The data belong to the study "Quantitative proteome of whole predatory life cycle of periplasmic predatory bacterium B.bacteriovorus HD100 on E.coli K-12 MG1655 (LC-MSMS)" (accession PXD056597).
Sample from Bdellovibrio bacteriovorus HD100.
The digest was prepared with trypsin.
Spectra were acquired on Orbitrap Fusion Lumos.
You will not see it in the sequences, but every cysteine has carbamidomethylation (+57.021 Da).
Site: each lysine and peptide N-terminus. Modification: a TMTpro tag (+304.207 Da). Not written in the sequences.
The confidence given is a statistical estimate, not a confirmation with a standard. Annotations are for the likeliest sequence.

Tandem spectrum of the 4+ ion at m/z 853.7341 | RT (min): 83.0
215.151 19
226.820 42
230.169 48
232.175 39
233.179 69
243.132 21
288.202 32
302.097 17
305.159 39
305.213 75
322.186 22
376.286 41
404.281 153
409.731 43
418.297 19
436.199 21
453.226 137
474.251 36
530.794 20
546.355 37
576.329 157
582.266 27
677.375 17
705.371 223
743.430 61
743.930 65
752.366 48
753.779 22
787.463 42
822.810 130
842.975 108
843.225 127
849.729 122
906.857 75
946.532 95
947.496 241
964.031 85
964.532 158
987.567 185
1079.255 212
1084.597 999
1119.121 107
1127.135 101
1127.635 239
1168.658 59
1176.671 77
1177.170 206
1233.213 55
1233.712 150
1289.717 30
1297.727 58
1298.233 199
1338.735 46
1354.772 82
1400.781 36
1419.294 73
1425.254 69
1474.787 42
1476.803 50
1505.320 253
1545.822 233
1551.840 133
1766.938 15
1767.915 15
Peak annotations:
m/z 322.186: y2
m/z 453.226: y3
m/z 582.266: y4
m/z 752.366: y6
m/z 1176.671: y18(2+)
m/z 1233.213: y19(2+)
m/z 1297.727: y20(2+)
m/z 404.281: b1
m/z 576.329: b3
m/z 705.371: b4
m/z 947.496: b6
m/z 305.159: y2-NH3
m/z 436.199: y3-NH3
m/z 376.286: a1
m/z 677.375: a4
m/z 302.097: internal GDE
m/z 305.213: tag ion
m/z 1177.170: y18(2+) M+1
m/z 1233.712: y19(2+) M+1
Match: VGDEIEIIGIRPTQKTTVTGIEMFR
Certainty: 0.90
Close rivals: none close
PTMs: only the fixed ones
Monoisotopic mass: 3410.9093 Da
Error: -0.6 ppm
Intensity explained: 27%
Protein: Elongation factor Tu (tuf, A0A150WGC6)
Residues: 241-265